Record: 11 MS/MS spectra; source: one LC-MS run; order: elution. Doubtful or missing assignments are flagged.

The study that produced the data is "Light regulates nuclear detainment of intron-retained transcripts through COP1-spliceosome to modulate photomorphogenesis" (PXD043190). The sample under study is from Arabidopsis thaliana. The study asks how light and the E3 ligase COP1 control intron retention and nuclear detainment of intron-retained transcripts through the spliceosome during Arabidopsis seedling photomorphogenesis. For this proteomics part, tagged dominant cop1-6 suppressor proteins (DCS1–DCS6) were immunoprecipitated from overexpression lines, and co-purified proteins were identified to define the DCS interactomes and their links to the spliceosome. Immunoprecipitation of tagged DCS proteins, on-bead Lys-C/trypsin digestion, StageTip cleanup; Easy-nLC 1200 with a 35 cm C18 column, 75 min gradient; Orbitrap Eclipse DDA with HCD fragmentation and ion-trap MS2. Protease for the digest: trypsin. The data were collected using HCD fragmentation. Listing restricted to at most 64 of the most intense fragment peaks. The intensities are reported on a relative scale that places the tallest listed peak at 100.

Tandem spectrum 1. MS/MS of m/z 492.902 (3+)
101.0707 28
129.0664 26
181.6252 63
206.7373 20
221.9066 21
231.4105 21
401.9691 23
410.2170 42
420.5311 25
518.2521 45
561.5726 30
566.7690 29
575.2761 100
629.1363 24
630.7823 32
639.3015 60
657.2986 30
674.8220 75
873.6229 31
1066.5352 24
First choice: GAAQNTDRWTSNR (fairly high, 90%)
Mods: none
Molecular formula: C59H93N23O22
Monoisotopic mass: 1475.6866 Da
Backbone bonds with an ion: 5 of 12
Fragment annotation: 101.0707 is a2, 129.0664 is b2, 410.2170 is y6++, 518.2521 is y8++, 566.7690 is y9-NH3++, 575.2761 is y9++, 630.7823 is y10-NH3++, 639.3015 is y10++, 674.8220 is y11++

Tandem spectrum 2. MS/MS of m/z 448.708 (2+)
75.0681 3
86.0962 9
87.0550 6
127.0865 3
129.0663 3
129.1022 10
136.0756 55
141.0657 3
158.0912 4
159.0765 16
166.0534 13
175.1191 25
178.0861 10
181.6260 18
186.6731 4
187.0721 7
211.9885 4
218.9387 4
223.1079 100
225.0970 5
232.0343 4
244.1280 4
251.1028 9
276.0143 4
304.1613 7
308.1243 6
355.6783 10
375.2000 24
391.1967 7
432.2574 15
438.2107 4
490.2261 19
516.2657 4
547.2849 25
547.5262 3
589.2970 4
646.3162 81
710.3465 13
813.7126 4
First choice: SYGVDAER (high, 99%)
Mods: none
Molecular formula: C37H57N11O15
Monoisotopic mass: 895.4036 Da
Backbone bonds with an ion: 6 of 7
Fragment annotation: 136.0756 is Y immonium, 158.0912 is y1-NH3, 159.0765 is internal-DA-CO, 175.1191 is y1, 187.0721 is internal-DA, 223.1079 is a2, 251.1028 is b2, 304.1613 is y2, 308.1243 is b3, 375.2000 is y3, 490.2261 is y4, 589.2970 is y5, 646.3162 is y6

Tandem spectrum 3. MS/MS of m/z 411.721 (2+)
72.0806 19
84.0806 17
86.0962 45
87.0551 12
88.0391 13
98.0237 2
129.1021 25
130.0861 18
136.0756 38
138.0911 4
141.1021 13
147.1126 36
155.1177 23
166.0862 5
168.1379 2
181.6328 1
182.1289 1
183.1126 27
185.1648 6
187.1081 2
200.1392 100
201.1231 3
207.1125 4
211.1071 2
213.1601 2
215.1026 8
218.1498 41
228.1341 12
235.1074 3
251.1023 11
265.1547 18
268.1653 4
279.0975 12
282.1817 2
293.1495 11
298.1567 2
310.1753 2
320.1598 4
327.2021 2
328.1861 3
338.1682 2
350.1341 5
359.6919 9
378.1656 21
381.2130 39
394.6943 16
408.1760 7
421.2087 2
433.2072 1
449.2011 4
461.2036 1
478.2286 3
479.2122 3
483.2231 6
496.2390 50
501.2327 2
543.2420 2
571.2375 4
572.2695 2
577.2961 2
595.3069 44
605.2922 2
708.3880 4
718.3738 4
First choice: NLVDYAK (high, 99%)
Mods: none
Molecular formula: C37H59N9O12
Monoisotopic mass: 821.4283 Da
Backbone bonds with an ion: 6 of 6
Fragment annotation: 72.0806 is V immonium, 84.0806 is K-NH3 immonium, 86.0962 is L/I immonium, 87.0551 is a1, 88.0391 is D immonium, 129.1021 is y1-H2O, 130.0861 is y1-NH3, 136.0756 is Y immonium, 147.1126 is y1, 185.1648 is internal-LV-CO, 187.1081 is internal-VD-CO, 200.1392 is a2, 201.1231 is y2-NH3, 207.1125 is internal-YA-CO, 211.1071 is b2-NH3, 213.1601 is internal-LV, 215.1026 is internal-VD, 218.1498 is y2, 228.1341 is b2, 235.1074 is internal-YA, 251.1023 is internal-DY-CO, 279.0975 is internal-DY, 298.1567 is y5++, 310.1753 is b3-NH3, 327.2021 is b3, 328.1861 is internal-LVD, 350.1341 is internal-DYA, 378.1656 is internal-VDY, 381.2130 is y3, 449.2011 is internal-VDYA, 478.2286 is y4-H2O, 479.2122 is y4-NH3, 496.2390 is y4, 577.2961 is y5-H2O, 595.3069 is y5, 605.2922 is b5, 708.3880 is y6

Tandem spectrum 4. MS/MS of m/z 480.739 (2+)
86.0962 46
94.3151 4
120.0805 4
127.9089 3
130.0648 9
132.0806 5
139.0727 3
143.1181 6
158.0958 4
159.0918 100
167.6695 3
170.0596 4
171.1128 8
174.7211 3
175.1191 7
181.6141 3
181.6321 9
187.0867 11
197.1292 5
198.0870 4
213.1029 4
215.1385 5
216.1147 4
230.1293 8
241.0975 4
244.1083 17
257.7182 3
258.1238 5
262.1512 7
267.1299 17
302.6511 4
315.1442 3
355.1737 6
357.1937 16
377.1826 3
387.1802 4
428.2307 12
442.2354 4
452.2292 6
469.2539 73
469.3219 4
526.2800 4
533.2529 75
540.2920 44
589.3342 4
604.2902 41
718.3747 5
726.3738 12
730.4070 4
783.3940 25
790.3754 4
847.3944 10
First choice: LGWAPNM(ox)R (high, 98%)
Mods: oxidation on M7
Molecular formula: C42H65N13O11S
Monoisotopic mass: 959.4647 Da
Backbone bonds with an ion: 5 of 7
Species: Arabidopsis thaliana
Fragment annotation: 86.0962 is L/I immonium, 143.1181 is a2, 159.0918 is W immonium, 171.1128 is b2, 175.1191 is y1, 216.1147 is internal-GW-CO, 230.1293 is internal-WA-CO, 244.1083 is internal-GW, 258.1238 is internal-WA, 267.1299 is y4++, 302.6511 is y5++, 315.1442 is internal-GWA, 357.1937 is b3, 387.1802 is y6-NH3++, 428.2307 is b4, 469.2539 is y4-CH4SO, 533.2529 is y4, 540.2920 is y5-CH4SO, 604.2902 is y5, 726.3738 is y6-CH4SO, 783.3940 is y7-CH4SO, 790.3754 is y6, 847.3944 is y7

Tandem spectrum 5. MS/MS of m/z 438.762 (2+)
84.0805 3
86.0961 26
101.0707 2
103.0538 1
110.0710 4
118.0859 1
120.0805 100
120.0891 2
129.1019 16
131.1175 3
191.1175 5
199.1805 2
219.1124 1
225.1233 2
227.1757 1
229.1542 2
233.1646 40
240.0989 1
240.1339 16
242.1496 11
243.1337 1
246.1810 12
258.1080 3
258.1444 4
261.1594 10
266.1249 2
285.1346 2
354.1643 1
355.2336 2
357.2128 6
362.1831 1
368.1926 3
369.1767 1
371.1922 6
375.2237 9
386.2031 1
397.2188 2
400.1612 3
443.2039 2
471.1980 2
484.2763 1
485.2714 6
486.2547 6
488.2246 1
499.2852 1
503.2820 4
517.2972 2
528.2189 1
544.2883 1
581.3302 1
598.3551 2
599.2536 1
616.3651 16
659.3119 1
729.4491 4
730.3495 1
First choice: FLLQEKV (fairly high, 90%)
Mods: none
Molecular formula: C42H69N9O11
Monoisotopic mass: 875.5117 Da
Backbone bonds with an ion: 6 of 6
Fragment annotation: 84.0805 is K-NH3 immonium, 86.0961 is L/I immonium, 101.0707 is Q immonium, 118.0859 is y1, 120.0805 is F immonium, 199.1805 is internal-LL-CO, 227.1757 is internal-LL, 229.1542 is y2-NH3, 233.1646 is a2, 240.0989 is internal-QE-H2O, 240.1339 is internal-EK-H2O, 242.1496 is internal-LQ, 246.1810 is y2, 258.1080 is internal-QE, 258.1444 is internal-EK, 261.1594 is b2, 355.2336 is internal-LLQ, 357.2128 is y3-H2O, 368.1926 is internal-QEK-H2O, 371.1922 is internal-LQE, 375.2237 is y3, 386.2031 is internal-QEK, 484.2763 is internal-LLQE, 485.2714 is b4-NH3, 486.2547 is y4-NH3, 499.2852 is internal-LQEK, 503.2820 is y4, 598.3551 is y5-H2O, 616.3651 is y5, 729.4491 is y6

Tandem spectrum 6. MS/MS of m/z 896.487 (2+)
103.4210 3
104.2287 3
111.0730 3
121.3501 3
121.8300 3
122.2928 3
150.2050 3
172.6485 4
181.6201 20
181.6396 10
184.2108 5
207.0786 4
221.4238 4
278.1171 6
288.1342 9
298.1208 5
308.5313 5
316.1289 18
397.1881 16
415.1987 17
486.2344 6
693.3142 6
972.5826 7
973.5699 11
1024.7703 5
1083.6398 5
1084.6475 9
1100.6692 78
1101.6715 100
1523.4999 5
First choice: none found

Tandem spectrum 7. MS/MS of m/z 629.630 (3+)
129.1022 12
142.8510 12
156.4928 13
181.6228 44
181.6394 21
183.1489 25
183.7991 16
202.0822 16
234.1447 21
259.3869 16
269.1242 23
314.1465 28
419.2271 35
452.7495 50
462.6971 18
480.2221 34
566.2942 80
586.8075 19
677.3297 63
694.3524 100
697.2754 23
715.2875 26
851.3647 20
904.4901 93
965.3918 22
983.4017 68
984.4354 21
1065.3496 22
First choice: SGGGMGGPGGPGNPLQFGQSK (fairly high, 90%)
Mods: none
Molecular formula: C79H123N25O27S
Monoisotopic mass: 1885.8741 Da
Backbone bonds with an ion: 7 of 20
Fragment annotation: 129.1022 is y1-H2O, 202.0822 is b3, 234.1447 is y2, 269.1242 is internal-PGN, 419.2271 is y4, 452.7495 is y8++, 480.2221 is internal-PGGPGN, 566.2942 is y5, 586.8075 is y11++, 677.3297 is y6-NH3, 694.3524 is y6, 697.2754 is b10-H2O, 715.2875 is b10, 904.4901 is y8, 965.3918 is b13-H2O, 983.4017 is b13

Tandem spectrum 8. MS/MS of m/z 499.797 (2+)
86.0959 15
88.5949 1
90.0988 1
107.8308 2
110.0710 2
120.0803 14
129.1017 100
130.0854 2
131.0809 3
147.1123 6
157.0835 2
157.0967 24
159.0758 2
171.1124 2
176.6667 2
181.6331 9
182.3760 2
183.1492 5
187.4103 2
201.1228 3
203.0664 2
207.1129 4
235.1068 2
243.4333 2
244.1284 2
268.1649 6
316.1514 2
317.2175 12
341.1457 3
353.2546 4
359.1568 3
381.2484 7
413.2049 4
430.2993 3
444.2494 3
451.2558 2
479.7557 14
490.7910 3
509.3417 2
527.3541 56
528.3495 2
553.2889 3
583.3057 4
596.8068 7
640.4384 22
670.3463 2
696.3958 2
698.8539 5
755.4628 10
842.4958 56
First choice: GVSDIPIGLK (high, 99%)
Mods: none
Molecular formula: C45H79N11O14
Monoisotopic mass: 997.5808 Da
Backbone bonds with an ion: 7 of 9
Fragment annotation: 86.0959 is L/I immonium, 129.1017 is a2, 130.0854 is y1-NH3, 147.1123 is y1, 157.0967 is b2, 171.1124 is internal-IG, 203.0664 is internal-SD, 244.1284 is b3, 268.1649 is internal-PIG, 316.1514 is internal-SDI, 317.2175 is y3, 341.1457 is b4-H2O, 359.1568 is b4, 381.2484 is internal-IPIG, 413.2049 is internal-SDIP, 430.2993 is y4, 490.7910 is precursor-H2O++, 527.3541 is y5, 640.4384 is y6, 755.4628 is y7, 842.4958 is y8

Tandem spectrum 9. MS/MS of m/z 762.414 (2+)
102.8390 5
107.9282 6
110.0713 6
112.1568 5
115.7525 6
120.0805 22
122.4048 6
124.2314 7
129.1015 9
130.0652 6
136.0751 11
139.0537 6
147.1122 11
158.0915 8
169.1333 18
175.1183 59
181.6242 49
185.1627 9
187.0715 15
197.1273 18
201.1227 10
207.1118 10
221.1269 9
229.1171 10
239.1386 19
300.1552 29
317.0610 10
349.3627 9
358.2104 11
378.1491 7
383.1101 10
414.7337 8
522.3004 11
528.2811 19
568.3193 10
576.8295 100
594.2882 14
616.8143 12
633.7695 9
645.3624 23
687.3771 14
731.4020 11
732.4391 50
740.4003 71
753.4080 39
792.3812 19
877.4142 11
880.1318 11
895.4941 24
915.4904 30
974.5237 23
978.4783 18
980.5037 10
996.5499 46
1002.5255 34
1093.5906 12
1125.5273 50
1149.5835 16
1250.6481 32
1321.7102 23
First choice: (ac)-TIDRTYPIFTVR (high, 99%)
Mods: acetylation on the N-terminus
Molecular formula: C70H110N18O20
Monoisotopic mass: 1522.8144 Da
Backbone bonds with an ion: 8 of 11
Species: Arabidopsis thaliana
Fragment annotation: 120.0805 is F immonium, 136.0751 is Y immonium, 158.0915 is y1-NH3, 175.1183 is y1, 201.1227 is internal-TV, 229.1171 is internal-ID, 239.1386 is b2-H2O, 358.2104 is y3-NH3, 522.3004 is y4, 528.2811 is b4, 568.3193 is y9-NH3++, 576.8295 is y9++, 616.8143 is b10-H2O++, 732.4391 is y6, 753.4080 is precursor-H2O++, 792.3812 is b6, 895.4941 is y7, 974.5237 is a8, 996.5499 is y8, 1002.5255 is b8, 1149.5835 is b9, 1250.6481 is b10

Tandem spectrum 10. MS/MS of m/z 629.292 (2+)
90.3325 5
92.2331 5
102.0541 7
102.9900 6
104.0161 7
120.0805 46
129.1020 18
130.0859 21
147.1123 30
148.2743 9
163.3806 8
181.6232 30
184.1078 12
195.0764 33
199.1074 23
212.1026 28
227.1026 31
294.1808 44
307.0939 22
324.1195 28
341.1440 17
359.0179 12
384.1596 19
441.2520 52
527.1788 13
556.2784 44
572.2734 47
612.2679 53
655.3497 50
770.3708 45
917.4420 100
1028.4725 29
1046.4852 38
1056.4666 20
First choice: NPEFDVDFFK (high, 99%)
Mods: none
Molecular formula: C60H80N12O18
Monoisotopic mass: 1256.5714 Da
Backbone bonds with an ion: 9 of 9
Fragment annotation: 102.0541 is E immonium, 120.0805 is F immonium, 129.1020 is y1-H2O, 130.0859 is y1-NH3, 147.1123 is y1, 184.1078 is a2, 195.0764 is b2-NH3, 199.1074 is internal-PE-CO, 212.1026 is b2, 227.1026 is internal-PE, 294.1808 is y2, 324.1195 is b3-NH3, 341.1440 is b3, 441.2520 is y3, 556.2784 is y4, 572.2734 is y9++, 655.3497 is y5, 770.3708 is y6, 917.4420 is y7, 1028.4725 is y8-H2O, 1046.4852 is y8

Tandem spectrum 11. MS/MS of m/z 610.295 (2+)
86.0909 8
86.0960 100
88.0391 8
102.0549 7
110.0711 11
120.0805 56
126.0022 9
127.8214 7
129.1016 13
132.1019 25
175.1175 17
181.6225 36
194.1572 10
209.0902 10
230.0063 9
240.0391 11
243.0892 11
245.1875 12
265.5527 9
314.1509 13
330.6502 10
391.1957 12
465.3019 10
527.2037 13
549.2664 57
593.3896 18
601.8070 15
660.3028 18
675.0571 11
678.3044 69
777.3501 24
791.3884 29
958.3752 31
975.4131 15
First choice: unassigned